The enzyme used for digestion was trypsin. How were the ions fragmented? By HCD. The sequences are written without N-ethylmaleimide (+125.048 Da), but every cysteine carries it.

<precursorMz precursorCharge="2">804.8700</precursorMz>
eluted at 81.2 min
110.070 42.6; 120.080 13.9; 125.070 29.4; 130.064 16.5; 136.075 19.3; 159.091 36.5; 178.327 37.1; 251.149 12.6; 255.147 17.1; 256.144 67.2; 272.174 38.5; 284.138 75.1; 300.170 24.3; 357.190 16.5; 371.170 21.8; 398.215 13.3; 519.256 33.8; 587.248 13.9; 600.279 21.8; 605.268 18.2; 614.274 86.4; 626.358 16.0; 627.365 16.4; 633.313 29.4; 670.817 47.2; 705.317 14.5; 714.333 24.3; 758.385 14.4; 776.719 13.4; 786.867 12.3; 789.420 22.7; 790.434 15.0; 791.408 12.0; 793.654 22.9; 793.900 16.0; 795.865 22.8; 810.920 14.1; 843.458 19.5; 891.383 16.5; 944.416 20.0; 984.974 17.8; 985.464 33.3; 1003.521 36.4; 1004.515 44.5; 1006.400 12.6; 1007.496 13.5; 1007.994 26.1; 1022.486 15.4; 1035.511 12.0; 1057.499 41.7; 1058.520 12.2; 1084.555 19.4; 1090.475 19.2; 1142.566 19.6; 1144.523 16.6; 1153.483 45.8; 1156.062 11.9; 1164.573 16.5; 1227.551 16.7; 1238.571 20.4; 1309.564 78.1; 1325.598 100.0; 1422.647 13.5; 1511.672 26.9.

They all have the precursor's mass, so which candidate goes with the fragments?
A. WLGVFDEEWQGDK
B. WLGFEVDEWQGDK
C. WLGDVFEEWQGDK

Chosen: A (WLGVFDEEWQGDK). The matched b and y ions number 7 for A, 5 for B and 5 for C.

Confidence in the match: 0.99
Peak annotations:
| m/z | ion |
|---|---|
| 120.080 | immonium F |
| 159.091 | immonium W |
| 272.174 | a2 |
| 300.170 | b2 |
| 357.190 | b3 |
| 795.865 | prec-H2O++ |
| 891.383 | y7 |
| 1006.400 | y8 |
| 1144.523 | b9-H2O |
| 1153.483 | y9 |
| 1309.564 | y11 |
| 1422.647 | y12 |